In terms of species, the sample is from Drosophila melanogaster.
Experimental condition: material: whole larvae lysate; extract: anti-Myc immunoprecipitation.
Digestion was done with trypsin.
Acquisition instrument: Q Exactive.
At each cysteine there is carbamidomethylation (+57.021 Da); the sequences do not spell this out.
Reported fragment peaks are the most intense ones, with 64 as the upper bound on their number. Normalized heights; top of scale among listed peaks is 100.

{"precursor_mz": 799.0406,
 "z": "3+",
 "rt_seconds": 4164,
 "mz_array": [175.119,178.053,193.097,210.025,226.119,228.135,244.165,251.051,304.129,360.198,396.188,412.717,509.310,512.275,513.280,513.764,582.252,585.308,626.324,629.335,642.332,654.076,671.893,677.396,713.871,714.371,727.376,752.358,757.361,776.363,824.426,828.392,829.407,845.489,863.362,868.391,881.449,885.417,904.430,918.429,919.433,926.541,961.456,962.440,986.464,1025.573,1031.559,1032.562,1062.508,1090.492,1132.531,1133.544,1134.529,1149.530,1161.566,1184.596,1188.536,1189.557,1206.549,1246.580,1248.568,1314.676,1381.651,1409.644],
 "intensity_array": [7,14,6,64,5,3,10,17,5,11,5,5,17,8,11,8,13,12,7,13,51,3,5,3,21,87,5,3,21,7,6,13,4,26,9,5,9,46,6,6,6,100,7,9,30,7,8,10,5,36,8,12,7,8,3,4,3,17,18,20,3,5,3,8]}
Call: GAVGYRGDQGEVGYTGADGPQGQR (0.99)
PTMs: none
Elemental formula: C99H151N33O37
Mass error: +2.1 ppm
Protein match: Viking, isoform A (vkg, Q9VMV5)
Location: 1457-1480
Measured neutral mass: 2394.100 Da
Order taken from the database: G1-V3, G4-D8, P20-Q21, G22-Q23
Peak annotations: 642.332 [y6] | 885.417 [y9] | 1090.492 [b11] | 986.464 [y10] | 757.361 [y7] | 1246.580 [b13] | 1206.549 [y12] | 1189.557 [b12] | 828.392 [y8] | 585.308 [y5] | 360.198 [y3] | 1149.530 [y11] | 1409.644 [b14] | 961.456 [b10] | 776.363 [b8] | 175.119 [y1] | 904.430 [b9] | 868.391 [y9-NH3] | 228.135 [b3] | 1161.566 [a12] | 1188.536 [y12-H2O] | 1381.651 [a14]